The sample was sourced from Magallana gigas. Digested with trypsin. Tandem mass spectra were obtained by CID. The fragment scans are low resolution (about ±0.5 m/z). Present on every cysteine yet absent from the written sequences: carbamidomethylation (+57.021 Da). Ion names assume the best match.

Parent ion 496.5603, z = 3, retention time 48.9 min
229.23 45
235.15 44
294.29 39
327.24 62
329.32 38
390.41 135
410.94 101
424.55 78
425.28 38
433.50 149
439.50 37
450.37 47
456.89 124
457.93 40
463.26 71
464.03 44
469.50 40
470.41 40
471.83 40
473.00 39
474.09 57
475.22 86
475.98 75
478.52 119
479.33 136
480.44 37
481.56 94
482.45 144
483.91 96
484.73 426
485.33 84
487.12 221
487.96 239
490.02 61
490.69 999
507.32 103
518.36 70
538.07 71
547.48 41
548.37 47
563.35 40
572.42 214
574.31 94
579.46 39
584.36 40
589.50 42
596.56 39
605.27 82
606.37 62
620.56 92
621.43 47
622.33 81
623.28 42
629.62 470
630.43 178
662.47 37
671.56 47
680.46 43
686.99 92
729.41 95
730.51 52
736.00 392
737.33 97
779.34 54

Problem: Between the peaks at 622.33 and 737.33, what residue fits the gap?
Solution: Difference 115.00, in line with aspartate (D) (residue mass 115.03).

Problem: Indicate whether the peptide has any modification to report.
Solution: The answer is no.

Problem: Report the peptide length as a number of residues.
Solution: 13 residues.

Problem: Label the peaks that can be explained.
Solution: 294.29 y2, 450.37 y4, 507.32 y5, 622.33 y6, 737.33 y7, 572.42 y10++, 629.62 y11++, 680.46 y12++, 433.50 y8++ or b7++, 605.27 b5-H2O or y6-NH3

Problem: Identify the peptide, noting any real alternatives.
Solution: QTDYDKDDGGVFK, 0.99

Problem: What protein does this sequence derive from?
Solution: Doublecortin domain-containing protein (A0A8W8N360), residues 321 to 333; it is shared, with other genes numbering 7.

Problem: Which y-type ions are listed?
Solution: y2, y4, y5, y6, y7, y10, y11 and y12.

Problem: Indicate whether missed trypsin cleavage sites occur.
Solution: 1; cleavage was missed after K6.